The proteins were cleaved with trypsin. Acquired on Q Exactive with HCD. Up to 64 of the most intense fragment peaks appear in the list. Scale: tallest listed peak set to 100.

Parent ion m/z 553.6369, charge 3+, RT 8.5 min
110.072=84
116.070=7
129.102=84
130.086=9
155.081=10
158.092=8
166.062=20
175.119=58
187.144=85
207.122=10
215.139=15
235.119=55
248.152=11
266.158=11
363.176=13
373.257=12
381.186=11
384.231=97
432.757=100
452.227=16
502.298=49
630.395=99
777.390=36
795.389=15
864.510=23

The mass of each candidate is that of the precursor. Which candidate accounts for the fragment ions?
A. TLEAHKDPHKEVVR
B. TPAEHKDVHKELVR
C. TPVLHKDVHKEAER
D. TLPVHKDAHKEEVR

TLEAHKDPHKEVVR, option A.

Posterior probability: 99%
Ion assignments:
mz,ion
175.119,y1+ +R
373.257,y3+ +VV
502.298,y4+ +E
630.395,y5+ +K
384.231,y6++ +H
864.510,y7+ +P
432.757,y7++
215.139,b2+ +TL
158.092,y1-NH3+
777.390,b7-H2O+
187.144,a2+
207.122,int(PH-CO)
235.119,int(PH)
381.186,int(HKD)
452.227,int(AHKD)
110.072,imm(H)